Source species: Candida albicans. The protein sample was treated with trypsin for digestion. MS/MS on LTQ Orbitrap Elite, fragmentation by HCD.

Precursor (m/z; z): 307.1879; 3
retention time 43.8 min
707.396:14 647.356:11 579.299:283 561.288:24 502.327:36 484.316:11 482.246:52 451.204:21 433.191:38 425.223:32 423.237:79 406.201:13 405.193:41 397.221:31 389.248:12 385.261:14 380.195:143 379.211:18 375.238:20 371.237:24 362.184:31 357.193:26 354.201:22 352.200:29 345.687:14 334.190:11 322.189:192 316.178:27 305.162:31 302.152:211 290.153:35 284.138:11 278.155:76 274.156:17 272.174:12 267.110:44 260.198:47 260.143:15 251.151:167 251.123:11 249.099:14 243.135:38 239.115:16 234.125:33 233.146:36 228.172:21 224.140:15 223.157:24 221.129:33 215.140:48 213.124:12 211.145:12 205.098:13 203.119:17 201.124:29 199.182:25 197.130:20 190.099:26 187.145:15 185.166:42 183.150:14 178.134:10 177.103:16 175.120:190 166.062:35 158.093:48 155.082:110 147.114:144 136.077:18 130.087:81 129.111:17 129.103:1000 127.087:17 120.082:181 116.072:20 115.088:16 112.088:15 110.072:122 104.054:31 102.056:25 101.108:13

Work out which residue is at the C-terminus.
That is lysine (K).

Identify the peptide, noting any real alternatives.
LVKPGFMK
Probability correct: 0.99

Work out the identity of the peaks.
129.103: y1-H2O
579.299: y5
302.152: int(PGF)
120.082: imm(F)
147.114: y1
130.087: y1-NH3
278.155: y2
482.246: y4
185.166: a2
433.191: int(PGFM)
290.153: y5^2
425.223: y3
104.054: imm(M)
354.201: y6^2
260.143: y2-H2O
707.396: y6
345.687: y6-NH3^2
101.108: imm(K)
211.145: b4-NH3^2

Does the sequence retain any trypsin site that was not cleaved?
It has none.